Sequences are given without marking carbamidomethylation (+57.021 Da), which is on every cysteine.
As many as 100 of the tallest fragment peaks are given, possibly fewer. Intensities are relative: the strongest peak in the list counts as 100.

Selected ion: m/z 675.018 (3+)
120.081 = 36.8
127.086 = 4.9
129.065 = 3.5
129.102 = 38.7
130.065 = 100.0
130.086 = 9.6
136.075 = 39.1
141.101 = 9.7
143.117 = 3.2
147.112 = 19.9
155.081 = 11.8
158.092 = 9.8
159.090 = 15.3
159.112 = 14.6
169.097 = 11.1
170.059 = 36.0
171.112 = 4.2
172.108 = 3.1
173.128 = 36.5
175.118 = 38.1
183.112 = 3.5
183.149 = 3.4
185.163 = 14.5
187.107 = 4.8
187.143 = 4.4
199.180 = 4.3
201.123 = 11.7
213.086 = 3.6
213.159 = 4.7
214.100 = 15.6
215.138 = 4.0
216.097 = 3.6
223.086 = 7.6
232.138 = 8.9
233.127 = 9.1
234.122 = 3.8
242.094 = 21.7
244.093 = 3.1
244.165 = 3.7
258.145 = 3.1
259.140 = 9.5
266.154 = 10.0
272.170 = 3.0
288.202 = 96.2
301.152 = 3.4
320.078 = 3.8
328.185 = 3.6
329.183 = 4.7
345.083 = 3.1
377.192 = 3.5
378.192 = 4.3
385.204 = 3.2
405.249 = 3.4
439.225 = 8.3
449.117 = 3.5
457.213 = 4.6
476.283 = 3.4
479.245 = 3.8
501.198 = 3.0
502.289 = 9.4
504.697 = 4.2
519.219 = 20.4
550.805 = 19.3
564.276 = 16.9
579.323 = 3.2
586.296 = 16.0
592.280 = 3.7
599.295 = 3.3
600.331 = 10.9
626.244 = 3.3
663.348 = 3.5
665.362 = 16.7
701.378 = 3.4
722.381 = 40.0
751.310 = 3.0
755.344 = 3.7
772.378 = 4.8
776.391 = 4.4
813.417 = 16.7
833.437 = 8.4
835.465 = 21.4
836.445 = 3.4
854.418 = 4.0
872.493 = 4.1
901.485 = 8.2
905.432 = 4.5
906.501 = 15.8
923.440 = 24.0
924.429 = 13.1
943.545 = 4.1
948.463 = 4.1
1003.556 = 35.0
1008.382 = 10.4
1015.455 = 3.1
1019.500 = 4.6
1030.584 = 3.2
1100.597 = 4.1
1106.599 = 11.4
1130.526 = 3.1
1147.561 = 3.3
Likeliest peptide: KYIASSGSEPPALGYVDIR (high, 99%)
Theoretical neutral mass: 2022.0422 Da
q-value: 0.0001
Observed mass: 2022.032 Da
Residues whose order the peaks leave open: K1-I3, S5-E9, V16-D17
Assignments: 175.118: y1 +R | 288.202: y2 +I | 502.289: y4 +VD | 665.362: y5 +Y | 722.381: y6 +G | 835.465: y7 +L | 906.501: y8 +A | 1003.556: y9 +P | 1100.597: y10 +P | 550.805: y10 2+ | 405.249: b3 +KYI | 476.283: b4 +A | 923.440: b9 | 158.092: y1-NH3 | 776.391: b8-H2O | 905.432: b9-H2O | 328.185: internal-VDI | 136.075: Imm-Y

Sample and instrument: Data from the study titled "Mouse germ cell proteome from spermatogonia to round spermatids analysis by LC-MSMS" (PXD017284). The material is from Mus musculus. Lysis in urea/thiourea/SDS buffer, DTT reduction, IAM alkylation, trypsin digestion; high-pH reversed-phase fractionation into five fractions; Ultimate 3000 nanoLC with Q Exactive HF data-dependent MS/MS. Experimental condition: material: male germ cells; fraction: fraction 3. For digestion, trypsin was used. Note that the data were acquired on Q Exactive HF with HCD fragmentation.